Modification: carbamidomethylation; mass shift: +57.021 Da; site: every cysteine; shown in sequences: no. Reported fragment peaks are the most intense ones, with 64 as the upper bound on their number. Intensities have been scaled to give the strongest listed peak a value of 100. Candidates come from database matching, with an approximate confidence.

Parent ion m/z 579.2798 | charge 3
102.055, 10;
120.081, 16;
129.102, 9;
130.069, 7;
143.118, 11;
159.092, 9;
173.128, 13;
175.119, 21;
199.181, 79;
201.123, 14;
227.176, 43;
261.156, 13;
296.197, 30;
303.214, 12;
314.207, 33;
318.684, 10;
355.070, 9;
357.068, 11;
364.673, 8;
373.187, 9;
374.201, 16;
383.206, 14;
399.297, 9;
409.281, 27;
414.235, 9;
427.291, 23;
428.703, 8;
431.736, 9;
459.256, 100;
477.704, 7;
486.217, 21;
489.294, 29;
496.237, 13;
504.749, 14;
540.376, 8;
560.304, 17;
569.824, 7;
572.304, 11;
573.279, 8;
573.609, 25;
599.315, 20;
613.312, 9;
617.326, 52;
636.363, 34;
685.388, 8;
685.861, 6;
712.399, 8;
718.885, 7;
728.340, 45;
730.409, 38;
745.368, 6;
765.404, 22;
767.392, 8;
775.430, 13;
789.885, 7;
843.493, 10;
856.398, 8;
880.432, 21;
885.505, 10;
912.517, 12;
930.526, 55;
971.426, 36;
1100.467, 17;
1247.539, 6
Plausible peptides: {"(+26)-MGRIEDQDEFWKR": "possible"}
Peaks accounted for:
728.34	b6+
971.43	b8+
636.36	y4+
489.29	y3+
573.61	precursor-NH3+++
765.40	y5+
880.43	y6+
175.12	y1+
486.22	b8++
1100.47	b9+
120.08	imm F
374.20	y5-H2O++
383.21	y5++
504.75	y7++
496.24	y7-NH3++
303.21	y2+
318.68	y4++
102.06	imm E
613.31	b5+
159.09	imm W
856.40	b7+
573.28	precursor-H2O+++
364.67	b6++
428.70	b7++
789.89	y12++
477.70	b8-NH3++
130.07	a1+
1247.54	b10+

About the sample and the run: In terms of species, the sample is from Caenorhabditis elegans. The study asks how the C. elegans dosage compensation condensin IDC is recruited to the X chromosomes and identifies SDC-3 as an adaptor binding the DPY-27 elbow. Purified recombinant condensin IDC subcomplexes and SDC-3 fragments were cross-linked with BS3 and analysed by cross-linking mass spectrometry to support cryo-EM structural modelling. Experimental condition: treatment: BS3 cross-linking; dose: 0.5 mM BS3; extract: in-gel trypsin digest of cross-linked bands. Digestion protease: trypsin. Note that the instrument was Orbitrap Ascend.